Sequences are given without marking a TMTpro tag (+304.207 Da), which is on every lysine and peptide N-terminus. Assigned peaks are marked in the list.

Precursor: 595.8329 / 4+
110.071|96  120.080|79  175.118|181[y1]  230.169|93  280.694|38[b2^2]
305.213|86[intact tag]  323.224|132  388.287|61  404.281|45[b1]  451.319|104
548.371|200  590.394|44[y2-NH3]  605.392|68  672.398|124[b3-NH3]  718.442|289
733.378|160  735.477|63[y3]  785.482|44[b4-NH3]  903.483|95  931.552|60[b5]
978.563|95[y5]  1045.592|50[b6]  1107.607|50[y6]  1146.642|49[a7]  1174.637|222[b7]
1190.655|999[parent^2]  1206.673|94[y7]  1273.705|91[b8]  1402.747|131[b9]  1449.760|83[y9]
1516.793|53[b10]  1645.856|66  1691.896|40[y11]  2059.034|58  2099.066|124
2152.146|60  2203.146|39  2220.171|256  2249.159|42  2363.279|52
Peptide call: VRELENEVENEQKR
Est. probability: 0.99
Modified residues: only the fixed ones
Elemental formula: C88[13C]14H172N26[15N]4O34
Mass error: +0.9 ppm
Intensity explained: 56%
Cleavages seen: 11 of 13
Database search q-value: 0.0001
Observed mass: 2379.302 Da
Order not fixed by the main ion series: L4-E5, Q12-K13

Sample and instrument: Sample from Mus musculus. The sample: strain: C57BL/6J; genotype: wild type; mixed in run: ages 6, 15, 24 and 30 months. Digestion enzyme: trypsin. Measurements were performed with Orbitrap Fusion Lumos as the instrument.